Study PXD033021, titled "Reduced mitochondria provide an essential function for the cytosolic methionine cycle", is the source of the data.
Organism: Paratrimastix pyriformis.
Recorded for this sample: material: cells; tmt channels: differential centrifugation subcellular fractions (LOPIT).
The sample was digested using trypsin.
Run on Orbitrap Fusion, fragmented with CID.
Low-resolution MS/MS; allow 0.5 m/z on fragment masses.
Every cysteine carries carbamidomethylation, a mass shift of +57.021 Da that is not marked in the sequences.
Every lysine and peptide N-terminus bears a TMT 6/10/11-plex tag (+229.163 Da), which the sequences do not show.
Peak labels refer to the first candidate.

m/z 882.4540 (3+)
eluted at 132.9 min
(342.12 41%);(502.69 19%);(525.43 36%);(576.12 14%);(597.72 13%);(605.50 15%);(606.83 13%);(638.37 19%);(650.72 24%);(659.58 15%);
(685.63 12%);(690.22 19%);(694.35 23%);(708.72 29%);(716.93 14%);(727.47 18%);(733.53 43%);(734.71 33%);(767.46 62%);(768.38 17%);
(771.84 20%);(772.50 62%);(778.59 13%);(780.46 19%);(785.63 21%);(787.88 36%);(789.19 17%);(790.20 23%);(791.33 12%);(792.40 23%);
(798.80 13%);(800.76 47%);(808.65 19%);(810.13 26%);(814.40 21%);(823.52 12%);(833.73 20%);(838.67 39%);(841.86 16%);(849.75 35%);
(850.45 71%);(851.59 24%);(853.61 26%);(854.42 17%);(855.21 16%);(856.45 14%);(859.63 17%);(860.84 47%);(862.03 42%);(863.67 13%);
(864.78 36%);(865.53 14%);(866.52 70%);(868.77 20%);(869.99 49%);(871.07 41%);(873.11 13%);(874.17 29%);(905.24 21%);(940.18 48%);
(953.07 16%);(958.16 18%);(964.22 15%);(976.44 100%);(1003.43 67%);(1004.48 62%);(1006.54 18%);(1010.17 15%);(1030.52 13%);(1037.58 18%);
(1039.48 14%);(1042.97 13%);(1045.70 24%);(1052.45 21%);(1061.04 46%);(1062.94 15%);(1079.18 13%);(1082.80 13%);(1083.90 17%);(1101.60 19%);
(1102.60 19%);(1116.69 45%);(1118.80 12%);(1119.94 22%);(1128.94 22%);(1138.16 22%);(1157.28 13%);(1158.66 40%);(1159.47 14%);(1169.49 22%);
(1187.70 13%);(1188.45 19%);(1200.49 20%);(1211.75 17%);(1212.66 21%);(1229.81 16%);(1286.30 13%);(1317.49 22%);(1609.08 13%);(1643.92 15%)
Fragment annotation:
- 525.43: y(5)
- 638.37: y(6)
- 733.53: b(4)
- 767.46: y(7)
- 768.38: y(7) iso1
- 866.52: y(8)
- 940.18: b(14)^2
- 976.44: b(6)
- 1003.43: y(9)
- 1061.04: b(16)^2
- 1116.69: y(10)
- 1128.94: y(20)^2 or b(18)-H2O^2
- 1138.16: b(18)^2
- 1187.70: b(19)^2
- 1188.45: b(8)
- 1229.81: y(11)
- 1317.49: b(9)
Top candidate: CDVEENPDEVLLHVELPGVPR 99%
Mods: only the fixed ones; Explained intensity: 26%; From protein: SHSP domain-containing protein (PAPYR_8866, A0ABQ8U9Q4); Neutral mass: 2644.340 Da; Order not shown by the fragments: C1-E4, E5-N6, P7-D8, P17-G18, P20-R21